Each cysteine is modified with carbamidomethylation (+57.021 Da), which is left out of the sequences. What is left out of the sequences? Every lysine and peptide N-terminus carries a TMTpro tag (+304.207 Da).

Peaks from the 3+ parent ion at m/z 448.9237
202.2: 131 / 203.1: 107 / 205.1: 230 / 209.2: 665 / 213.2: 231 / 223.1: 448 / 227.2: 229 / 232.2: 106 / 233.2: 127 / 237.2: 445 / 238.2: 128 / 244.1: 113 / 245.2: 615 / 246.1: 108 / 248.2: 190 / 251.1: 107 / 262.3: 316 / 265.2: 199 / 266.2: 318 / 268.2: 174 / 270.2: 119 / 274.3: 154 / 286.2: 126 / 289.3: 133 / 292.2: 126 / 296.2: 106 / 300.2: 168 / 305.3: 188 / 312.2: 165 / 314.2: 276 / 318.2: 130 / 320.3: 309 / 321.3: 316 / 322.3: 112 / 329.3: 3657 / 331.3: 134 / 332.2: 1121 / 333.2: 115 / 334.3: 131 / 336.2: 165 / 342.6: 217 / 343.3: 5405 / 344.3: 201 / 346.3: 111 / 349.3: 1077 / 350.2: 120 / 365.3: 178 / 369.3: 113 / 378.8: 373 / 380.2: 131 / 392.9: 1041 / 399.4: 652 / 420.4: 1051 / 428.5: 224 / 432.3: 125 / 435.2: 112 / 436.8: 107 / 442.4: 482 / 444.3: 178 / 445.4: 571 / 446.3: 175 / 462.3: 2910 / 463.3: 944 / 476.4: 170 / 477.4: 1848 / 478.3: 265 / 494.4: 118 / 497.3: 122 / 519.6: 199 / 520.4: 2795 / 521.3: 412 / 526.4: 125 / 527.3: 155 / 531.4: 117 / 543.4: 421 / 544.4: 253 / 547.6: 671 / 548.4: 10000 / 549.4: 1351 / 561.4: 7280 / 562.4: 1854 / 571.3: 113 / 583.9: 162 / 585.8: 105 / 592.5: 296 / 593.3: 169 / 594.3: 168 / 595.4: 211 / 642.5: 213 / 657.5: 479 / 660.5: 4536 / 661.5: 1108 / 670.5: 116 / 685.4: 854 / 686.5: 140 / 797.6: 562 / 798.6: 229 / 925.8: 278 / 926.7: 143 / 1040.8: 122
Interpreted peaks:
548.4: b3
561.4: y5
343.3: b4++
660.5: y6
462.3: y4
520.4: a3
562.4: y5 isotope
477.4: b2
549.4: b3 isotope
332.2: y3-NH3
661.5: y6 isotope
349.3: y3
420.4: b1
392.9: b5++
685.4: b4
399.4: y7++
245.2: y2-NH3
445.4: y4-NH3
797.6: y7
442.4: b6++
657.5: a4
543.4: y5-H2O
262.3: y2
478.3: b2 isotope
798.6: y7 isotope
642.5: y6-H2O
446.3: y4-NH3 isotope
686.5: b4 isotope
350.2: y3 isotope
Best hit: DGAHVVISSR
Probability correct: 99%
Modifications: only the fixed ones
Calculated monoisotopic mass: 1343.7482 Da
Explained intensity: 73%
Cleavages seen: 8 of 9
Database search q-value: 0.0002

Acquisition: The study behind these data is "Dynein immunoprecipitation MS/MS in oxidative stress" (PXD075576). The sample was obtained from Homo sapiens. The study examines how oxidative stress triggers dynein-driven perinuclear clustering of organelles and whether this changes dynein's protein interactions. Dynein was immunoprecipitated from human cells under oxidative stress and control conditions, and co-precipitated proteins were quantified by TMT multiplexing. Enzyme: trypsin. Fragmentation was carried out by HCD, with Orbitrap Eclipse as the instrument. Fragments were measured at unit resolution, so match them within 0.5 m/z.